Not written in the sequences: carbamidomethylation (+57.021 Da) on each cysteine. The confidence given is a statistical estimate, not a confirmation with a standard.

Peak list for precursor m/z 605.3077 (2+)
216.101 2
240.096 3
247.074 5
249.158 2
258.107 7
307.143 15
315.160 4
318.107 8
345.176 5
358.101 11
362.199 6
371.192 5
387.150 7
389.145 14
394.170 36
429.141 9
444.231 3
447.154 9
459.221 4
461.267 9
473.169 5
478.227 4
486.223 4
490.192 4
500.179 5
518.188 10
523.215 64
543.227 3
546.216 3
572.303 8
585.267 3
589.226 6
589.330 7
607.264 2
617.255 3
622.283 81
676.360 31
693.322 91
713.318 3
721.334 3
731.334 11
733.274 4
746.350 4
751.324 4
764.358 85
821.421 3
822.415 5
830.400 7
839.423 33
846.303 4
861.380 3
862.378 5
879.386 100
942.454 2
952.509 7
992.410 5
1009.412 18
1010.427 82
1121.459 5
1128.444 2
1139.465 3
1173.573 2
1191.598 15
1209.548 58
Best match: QEIYSQVQSK
Confidence in the match: firm, 99%
Modifications: none
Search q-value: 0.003
Protein match: Transketolase (Tkt, P40142)
Residues: 272-281
Measured neutral mass: 1208.601 Da
Order not fixed by the main ion series: Q1-E2, Q8-K10
Interpreted peaks: 362.199: y3, 461.267: y4, 589.330: y5, 676.360: y6, 839.423: y7, 952.509: y8, 258.107: b2, 371.192: b3, 345.176: y3-17, 572.303: y5-17, 821.421: y7-18, 240.096: b2-18, 731.334: b6-18, 830.400: b7-18

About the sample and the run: The analysed material came from Mus musculus. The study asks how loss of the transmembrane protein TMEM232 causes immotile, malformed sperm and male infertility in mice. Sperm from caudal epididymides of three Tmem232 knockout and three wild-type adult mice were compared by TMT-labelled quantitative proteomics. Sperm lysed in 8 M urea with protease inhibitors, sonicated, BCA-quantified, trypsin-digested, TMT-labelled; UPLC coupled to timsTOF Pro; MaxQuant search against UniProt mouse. Recorded for this sample: material: sperm from caudal epididymis; time: 8 weeks old; multiplexed genotypes: Tmem232 knockout and wild type. Enzyme used for proteolysis: trypsin. Data were collected on timsTOF Pro. Charge deconvolution was applied to those fragments whose charge was readable.